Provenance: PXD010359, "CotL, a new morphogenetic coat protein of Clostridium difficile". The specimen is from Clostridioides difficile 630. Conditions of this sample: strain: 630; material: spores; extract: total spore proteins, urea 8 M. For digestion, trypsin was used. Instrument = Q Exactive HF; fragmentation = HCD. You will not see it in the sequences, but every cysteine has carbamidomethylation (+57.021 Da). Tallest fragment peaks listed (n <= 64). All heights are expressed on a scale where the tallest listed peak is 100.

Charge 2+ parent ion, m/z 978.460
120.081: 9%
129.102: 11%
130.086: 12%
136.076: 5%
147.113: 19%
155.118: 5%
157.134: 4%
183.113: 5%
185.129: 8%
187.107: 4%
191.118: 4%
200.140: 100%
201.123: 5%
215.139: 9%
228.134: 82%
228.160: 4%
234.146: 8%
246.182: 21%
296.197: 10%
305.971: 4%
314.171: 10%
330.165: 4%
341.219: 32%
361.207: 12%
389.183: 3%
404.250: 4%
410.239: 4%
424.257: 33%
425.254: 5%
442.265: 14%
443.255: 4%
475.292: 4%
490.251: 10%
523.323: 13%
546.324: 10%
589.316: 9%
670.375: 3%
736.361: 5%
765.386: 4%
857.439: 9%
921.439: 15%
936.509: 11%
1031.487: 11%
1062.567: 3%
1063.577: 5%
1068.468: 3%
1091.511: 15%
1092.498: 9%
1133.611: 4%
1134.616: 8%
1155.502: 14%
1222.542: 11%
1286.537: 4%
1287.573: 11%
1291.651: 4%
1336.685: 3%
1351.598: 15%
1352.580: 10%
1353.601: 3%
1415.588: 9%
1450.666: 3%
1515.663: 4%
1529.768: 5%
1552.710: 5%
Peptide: NILTVEMSM(+15.99)GQM(+15.99)VEDVK
Conf.: confident
Other candidates: nothing close
Matched intensity: 69%
Backbone bonds with an ion: 15 of 16
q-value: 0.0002
Observed mass: 1954.905 Da
Order not fixed by the main ion series: N1-I2
Peak labels:
ion	m/z
y_1-H2O	129.10
y_1-NH3	130.09
y_1	147.11
TV-H2O internal	183.11
a_2	200.14
TV internal	201.12
LT internal	215.14
b_2	228.13
y_2	246.18
TVE internal	330.17
b_3	341.22
y_3	361.21
b_4-H2O	424.26
b_4	442.27
y_4	490.25
b_5-H2O	523.32
y_5	589.32
b_6	670.38
y_6	736.36
y_8-CH4SO	857.44
y_8	921.44
y_9	1068.47
y_10-CH4SO	1091.51
b_10	1092.50
y_10	1155.50
y_11-CH4SO	1222.54
y_11	1286.54
y_12	1415.59